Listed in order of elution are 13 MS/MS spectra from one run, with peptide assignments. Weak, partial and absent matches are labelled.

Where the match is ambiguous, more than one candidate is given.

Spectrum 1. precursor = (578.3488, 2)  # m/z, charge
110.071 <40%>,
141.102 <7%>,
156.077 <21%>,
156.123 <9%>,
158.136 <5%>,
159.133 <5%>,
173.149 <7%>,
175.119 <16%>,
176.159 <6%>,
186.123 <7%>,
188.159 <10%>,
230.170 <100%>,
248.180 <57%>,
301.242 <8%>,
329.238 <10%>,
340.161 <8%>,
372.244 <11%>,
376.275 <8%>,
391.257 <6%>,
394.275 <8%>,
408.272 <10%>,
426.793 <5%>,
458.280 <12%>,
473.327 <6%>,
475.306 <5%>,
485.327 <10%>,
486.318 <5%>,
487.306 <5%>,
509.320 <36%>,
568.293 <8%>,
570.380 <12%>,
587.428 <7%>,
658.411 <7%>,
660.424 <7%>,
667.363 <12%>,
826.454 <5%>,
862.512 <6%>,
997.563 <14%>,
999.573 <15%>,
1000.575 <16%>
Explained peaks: none
Suggested sequence: not identified

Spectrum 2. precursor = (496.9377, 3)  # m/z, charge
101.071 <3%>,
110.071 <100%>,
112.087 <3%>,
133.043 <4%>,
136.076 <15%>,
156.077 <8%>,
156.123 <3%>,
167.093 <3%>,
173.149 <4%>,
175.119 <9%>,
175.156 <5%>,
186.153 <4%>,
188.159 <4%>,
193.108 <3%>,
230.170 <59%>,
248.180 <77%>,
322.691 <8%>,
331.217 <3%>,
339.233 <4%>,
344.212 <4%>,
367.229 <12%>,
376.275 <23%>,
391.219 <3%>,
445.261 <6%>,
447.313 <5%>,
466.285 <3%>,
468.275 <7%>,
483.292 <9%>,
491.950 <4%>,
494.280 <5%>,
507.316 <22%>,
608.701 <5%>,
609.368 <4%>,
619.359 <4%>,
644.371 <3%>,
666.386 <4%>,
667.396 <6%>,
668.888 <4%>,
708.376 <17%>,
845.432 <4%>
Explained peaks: 376.275 y_1 +K[TMT6plex] | 507.316 y_2 +M | 644.371 y_3 +H | 322.691 y_3^2 | 391.219 y_4^2 +H | 331.217 b_1 +[TMT6plex]-T | 494.280 b_2 +Y | 708.376 b_4 +VD | 845.432 b_5 +H | 466.285 a_2 | 110.071 imm(H) | 136.076 imm(Y) | 230.170 tag ion
Suggested sequence: [TMT6plex]-TYVDHHMK[TMT6plex]
Probability correct: 0.90
PTMs: a TMT 6/10/11-plex tag on the N-terminus and a TMT 6/10/11-plex tag on K8
Formula: C61[13C]8H107N15[15N]2O17S
Monoisotopic mass: 1487.7961 Da
Mass error: -3.2 ppm
Protein match: Arsenite methyltransferase (AS3MT, I3KRF9)
Position in protein: 115-122
Organism: Oreochromis niloticus

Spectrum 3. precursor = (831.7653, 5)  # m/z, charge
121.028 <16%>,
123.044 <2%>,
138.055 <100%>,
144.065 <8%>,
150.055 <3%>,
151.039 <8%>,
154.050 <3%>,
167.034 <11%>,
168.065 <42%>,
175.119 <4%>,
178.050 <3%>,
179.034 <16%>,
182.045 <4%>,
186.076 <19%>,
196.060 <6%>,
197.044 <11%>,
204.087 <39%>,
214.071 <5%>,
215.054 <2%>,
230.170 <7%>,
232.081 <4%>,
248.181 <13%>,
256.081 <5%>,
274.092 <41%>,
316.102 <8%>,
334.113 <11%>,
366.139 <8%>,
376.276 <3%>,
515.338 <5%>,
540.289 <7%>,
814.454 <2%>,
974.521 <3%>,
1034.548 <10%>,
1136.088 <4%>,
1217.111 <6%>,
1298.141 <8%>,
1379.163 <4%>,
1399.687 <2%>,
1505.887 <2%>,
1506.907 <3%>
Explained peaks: none
Suggested sequence: unidentified

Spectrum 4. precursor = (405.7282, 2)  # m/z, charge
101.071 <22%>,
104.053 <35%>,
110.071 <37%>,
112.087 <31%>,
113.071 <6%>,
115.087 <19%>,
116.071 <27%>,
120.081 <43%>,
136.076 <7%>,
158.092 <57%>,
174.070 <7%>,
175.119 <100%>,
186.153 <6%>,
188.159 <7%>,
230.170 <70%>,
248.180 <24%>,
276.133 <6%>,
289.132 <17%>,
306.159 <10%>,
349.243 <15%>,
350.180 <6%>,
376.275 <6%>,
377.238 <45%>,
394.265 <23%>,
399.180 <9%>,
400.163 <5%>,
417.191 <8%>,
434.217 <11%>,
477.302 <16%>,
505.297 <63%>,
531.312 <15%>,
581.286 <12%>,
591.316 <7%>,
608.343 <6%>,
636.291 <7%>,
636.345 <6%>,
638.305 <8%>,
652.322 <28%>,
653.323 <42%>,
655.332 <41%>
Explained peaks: none
Suggested sequence: no peptide assigned

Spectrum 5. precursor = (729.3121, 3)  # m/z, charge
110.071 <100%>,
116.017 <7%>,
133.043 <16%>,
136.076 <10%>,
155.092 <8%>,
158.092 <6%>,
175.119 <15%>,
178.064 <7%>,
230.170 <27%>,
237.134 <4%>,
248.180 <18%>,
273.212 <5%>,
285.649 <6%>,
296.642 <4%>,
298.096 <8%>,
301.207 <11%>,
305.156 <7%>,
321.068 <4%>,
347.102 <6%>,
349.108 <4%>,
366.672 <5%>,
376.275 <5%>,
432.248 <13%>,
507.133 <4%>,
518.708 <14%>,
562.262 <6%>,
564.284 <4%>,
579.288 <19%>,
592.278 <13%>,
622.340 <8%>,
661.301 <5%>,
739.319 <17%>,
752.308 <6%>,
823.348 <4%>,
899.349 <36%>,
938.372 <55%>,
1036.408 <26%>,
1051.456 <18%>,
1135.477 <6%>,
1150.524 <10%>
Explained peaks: 175.119 y_1 +R | 579.288 y_5 | 739.319 y_6 +C[Carbamidomethyl] | 899.349 y_7 +C[Carbamidomethyl] | 1036.408 y_8 +H | 518.708 y_8^2 | 301.207 b_1 +[TMT6plex]-A | 1150.524 b_8 | 158.092 y_1-NH3 | 562.262 y_5-NH3 | 273.212 a_1 | 298.096 int. HC[Carbamidomethyl] | 321.068 int. C[Carbamidomethyl]C[Carbamidomethyl] | 347.102 int. C[Carbamidomethyl]AD | 507.133 int. C[Carbamidomethyl]C[Carbamidomethyl]AD | 110.071 imm(H) | 133.043 imm(C(cam)) | 136.076 imm(Y) | 230.170 tag ion
Suggested sequence: [TMT6plex]-AVC[Carbamidomethyl]C[Carbamidomethyl]ADMLHC[Carbamidomethyl]C[Carbamidomethyl]PSGYR
Probability correct: 0.90
PTMs: a TMT 6/10/11-plex tag on the N-terminus, carbamidomethylation on C3, carbamidomethylation on C4, carbamidomethylation on C10 and carbamidomethylation on C11
Formula: C85[13C]4H141N26[15N]O27S5
Monoisotopic mass: 2184.9198 Da
Mass error: -2.5 ppm
Protein match: Granulins domain-containing protein (A0A669B8A9)
Position in protein: 51-66
Organism: Oreochromis niloticus

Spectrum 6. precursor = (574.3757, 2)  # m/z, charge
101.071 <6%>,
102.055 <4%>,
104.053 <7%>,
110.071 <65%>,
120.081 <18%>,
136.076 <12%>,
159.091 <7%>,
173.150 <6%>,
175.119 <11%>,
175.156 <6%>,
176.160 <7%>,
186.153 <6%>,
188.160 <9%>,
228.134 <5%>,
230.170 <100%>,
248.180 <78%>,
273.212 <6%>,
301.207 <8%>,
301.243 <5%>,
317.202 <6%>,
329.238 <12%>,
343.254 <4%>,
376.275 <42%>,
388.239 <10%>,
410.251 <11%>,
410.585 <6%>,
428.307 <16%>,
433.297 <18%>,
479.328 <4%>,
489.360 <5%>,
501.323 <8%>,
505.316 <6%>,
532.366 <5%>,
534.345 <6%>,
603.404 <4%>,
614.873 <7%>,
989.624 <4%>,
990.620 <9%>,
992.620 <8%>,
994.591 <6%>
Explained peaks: 376.275 y_1 +K[TMT6plex] | 433.297 y_2 +G | 534.345 y_3 +T | 301.207 b_1 +[TMT6plex]-A | 388.239 b_2 +S | 501.323 b_3 +I | 273.212 a_1 | 230.170 tag ion
Suggested sequence: [TMT6plex]-ASILTGK[TMT6plex]
Probability correct: 0.70
Other candidates: another sequence or form (prob. 0.30)

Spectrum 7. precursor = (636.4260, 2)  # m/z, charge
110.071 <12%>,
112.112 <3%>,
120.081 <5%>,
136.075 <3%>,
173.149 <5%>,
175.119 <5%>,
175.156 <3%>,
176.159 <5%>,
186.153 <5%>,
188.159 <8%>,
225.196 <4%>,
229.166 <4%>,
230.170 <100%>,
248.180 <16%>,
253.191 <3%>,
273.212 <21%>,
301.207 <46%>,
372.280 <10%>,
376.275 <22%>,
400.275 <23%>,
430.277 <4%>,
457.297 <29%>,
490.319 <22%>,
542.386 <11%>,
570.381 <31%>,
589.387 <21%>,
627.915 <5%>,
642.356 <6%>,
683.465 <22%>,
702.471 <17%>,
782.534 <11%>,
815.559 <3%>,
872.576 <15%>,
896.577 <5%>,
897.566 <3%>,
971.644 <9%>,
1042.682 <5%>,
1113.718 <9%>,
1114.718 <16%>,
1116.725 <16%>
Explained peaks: 376.275 y_1 +K[TMT6plex] | 490.319 y_2 +N | 589.387 y_3 +V | 702.471 y_4 +L | 815.559 y_5 +I | 457.297 b_3 +[TMT6plex]-GVA | 570.381 b_4 +I | 683.465 b_5 +L | 782.534 b_6 +V | 896.577 b_7 +N | 542.386 a_4 | 627.915 precursor-NH3^2 | 230.170 tag ion
Suggested sequence: [TMT6plex]-GVAILVNK[TMT6plex]
Probability correct: 0.80
Other candidates: another sequence or form (prob. 0.20)

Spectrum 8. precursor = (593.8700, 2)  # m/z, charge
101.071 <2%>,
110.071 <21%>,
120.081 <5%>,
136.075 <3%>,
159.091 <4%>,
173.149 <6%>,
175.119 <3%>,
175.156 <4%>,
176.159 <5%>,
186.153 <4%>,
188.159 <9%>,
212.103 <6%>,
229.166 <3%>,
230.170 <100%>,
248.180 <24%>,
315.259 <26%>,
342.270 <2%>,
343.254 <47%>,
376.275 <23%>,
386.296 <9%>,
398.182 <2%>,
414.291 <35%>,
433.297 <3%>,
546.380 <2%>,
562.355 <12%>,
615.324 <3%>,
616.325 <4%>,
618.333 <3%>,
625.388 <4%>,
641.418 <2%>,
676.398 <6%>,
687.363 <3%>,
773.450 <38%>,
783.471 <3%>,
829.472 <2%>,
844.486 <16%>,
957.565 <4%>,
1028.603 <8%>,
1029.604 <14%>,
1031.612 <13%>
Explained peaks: none
Suggested sequence: no confident match

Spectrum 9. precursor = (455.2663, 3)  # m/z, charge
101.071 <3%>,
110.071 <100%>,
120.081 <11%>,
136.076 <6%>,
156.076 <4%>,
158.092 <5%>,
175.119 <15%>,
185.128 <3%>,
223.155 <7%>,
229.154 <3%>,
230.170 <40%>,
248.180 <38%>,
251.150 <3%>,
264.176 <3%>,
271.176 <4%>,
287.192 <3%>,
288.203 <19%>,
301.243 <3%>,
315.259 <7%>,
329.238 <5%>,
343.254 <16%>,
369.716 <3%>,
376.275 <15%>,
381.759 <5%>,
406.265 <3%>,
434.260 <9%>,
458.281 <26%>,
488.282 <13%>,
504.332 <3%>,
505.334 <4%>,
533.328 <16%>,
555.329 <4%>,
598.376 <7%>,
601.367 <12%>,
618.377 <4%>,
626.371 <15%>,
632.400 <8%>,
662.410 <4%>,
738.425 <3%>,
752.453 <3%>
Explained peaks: 175.119 y_1 +R | 288.203 y_2 +L | 488.282 y_4 +AE | 601.367 y_5 +I | 738.425 y_6 +H | 369.716 y_6^2 | 343.254 b_1 +[TMT6plex]-I | 458.281 b_2 +D | 555.329 b_3 +P | 626.371 b_4 +A | 158.092 y_1-NH3 | 271.176 y_2-NH3 | 315.259 a_1 | 598.376 a_4 | 185.128 int. IA | 223.155 int. HI-CO | 251.150 int. HI | 110.071 imm(H) | 230.170 tag ion
Suggested sequence: [TMT6plex]-IDPAHIAELR
Probability correct: 0.98
PTMs: a TMT 6/10/11-plex tag on the N-terminus
Formula: C58[13C]4H103N16[15N]O17
Monoisotopic mass: 1362.7822 Da
Mass error: -3.8 ppm
Protein match: Zgc:172121 (zgc:172121, I3KT92)
Position in protein: 318-327
Organism: Oreochromis niloticus

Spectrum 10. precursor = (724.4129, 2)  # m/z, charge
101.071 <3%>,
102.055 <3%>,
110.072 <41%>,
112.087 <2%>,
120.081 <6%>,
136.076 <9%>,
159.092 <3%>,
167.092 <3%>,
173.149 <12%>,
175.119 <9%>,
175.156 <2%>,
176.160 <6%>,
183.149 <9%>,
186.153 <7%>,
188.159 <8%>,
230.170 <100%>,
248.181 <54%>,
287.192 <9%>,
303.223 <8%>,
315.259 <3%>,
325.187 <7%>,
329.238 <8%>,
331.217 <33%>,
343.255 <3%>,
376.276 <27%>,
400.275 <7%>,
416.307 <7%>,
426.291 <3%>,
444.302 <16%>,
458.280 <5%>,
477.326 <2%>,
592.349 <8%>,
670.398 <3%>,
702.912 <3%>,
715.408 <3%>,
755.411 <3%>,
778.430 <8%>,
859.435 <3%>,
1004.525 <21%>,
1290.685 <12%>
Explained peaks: 376.276 y_1 +K[TMT6plex] | 592.349 y_3 +SE | 778.430 y_4 +W | 1004.525 y_6 +PE | 331.217 b_1 +[TMT6plex]-T | 444.302 b_2 +L | 670.398 b_4 +PE | 426.291 b_2-H2O | 303.223 a_1 | 416.307 a_2 | 715.408 precursor-H2O^2 | 102.055 imm(E) | 159.092 imm(W) | 230.170 tag ion
Suggested sequence: [TMT6plex]-TLPEWSEK[TMT6plex]
Probability correct: 0.75
Other candidates: another sequence or form (prob. 0.25)

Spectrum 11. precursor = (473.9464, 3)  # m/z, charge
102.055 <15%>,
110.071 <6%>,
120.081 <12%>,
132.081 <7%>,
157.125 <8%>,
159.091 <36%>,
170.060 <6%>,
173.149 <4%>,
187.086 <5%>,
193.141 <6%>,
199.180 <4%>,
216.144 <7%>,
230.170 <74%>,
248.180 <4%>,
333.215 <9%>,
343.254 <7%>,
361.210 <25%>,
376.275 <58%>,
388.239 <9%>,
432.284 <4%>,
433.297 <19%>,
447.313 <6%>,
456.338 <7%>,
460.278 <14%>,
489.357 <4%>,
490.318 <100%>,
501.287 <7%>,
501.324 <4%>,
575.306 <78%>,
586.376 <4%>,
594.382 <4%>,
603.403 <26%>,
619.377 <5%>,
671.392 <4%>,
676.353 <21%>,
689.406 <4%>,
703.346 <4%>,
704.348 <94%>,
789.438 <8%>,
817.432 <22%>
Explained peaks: 376.275 y_1 +K[TMT6plex] | 490.318 y_2 +N | 603.403 y_3 +L | 361.210 b_1 +[TMT6plex]-M | 460.278 b_2 +V | 575.306 b_3 +D | 704.348 b_4 +E | 817.432 b_5 +L | 586.376 y_3-NH3 | 333.215 a_1 | 432.284 a_2 | 676.353 a_4 | 789.438 a_5 | 102.055 imm(E) | 230.170 tag ion
Suggested sequence: [TMT6plex]-MVDELLNK[TMT6plex]
Probability correct: 0.98
PTMs: a TMT 6/10/11-plex tag on the N-terminus and a TMT 6/10/11-plex tag on K8
Formula: C57[13C]8H112N12[15N]2O18S
Monoisotopic mass: 1418.8209 Da
Mass error: -2.5 ppm
Protein match: Anion exchange protein (SLC4A1, I3IWJ6)
Position in protein: 153-160
Organism: Oreochromis niloticus

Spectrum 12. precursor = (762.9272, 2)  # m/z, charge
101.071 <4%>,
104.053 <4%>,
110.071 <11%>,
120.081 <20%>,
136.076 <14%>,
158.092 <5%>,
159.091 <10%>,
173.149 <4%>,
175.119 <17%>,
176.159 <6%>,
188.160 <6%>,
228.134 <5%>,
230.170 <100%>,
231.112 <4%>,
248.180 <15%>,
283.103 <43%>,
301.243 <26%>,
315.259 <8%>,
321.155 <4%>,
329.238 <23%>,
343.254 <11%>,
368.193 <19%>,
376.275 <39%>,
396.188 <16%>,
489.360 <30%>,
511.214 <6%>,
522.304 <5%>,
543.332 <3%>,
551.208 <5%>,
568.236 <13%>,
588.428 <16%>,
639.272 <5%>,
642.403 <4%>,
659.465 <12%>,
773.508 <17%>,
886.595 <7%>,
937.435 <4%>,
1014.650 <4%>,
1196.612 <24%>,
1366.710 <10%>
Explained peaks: 175.119 y_1 +R | 522.304 y_4 +AIY | 1196.612 y_10 | 329.238 b_1 +[TMT6plex]-V | 158.092 y_1-NH3 | 321.155 y_2-NH3 | 301.243 a_1 | 104.053 imm(M) | 120.081 imm(F) | 136.076 imm(Y) | 230.170 tag ion
Suggested sequence: [TMT6plex]-VPMFGLEAIYR
Probability correct: 0.60
Other candidates: another sequence or form (prob. 0.40)

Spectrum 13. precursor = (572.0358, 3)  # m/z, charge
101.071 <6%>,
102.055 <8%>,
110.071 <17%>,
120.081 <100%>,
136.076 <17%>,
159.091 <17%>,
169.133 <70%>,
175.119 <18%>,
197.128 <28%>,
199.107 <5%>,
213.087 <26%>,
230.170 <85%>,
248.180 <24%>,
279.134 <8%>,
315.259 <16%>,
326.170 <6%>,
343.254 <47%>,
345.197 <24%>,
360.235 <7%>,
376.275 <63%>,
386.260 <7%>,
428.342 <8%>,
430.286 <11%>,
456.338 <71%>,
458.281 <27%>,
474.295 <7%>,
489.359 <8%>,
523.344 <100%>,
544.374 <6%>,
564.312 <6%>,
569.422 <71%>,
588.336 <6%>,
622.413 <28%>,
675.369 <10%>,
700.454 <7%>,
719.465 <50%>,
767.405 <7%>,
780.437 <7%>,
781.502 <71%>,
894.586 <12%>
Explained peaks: 376.275 y_1 +K[TMT6plex] | 523.344 y_2 +F | 622.413 y_3 +V | 719.465 y_4 +P | 360.235 y_4^2 | 343.254 b_1 +[TMT6plex]-L | 456.338 b_2 +I | 569.422 b_3 +L | 781.502 b_5 +PD | 894.586 b_6 +L | 315.259 a_1 | 428.342 a_2 | 169.133 int. PV-CO | 197.128 int. PV | 199.107 int. TP | 213.087 int. PD | 326.170 int. LPD | 120.081 imm(F) | 230.170 tag ion
Suggested sequence: [TMT6plex]-LILPDLTPVFK[TMT6plex]
Probability correct: 0.99
PTMs: a TMT 6/10/11-plex tag on the N-terminus and a TMT 6/10/11-plex tag on K11
Formula: C78[13C]8H142N14[15N]2O19
Monoisotopic mass: 1713.0846 Da
Mass error: +0.6 ppm
Protein match: SCY1 like pseudokinase 2 (SCYL2, I3JZV3)
Position in protein: 408-418
Organism: Oreochromis niloticus

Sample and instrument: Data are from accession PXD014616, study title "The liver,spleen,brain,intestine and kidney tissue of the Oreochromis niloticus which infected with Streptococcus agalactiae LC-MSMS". The sample derives from Oreochromis niloticus niloticus. Recorded for this sample: fraction: 10. The protease here was trypsin. The mass spectrometer used was Q Exactive, with HCD as the fragmentation method.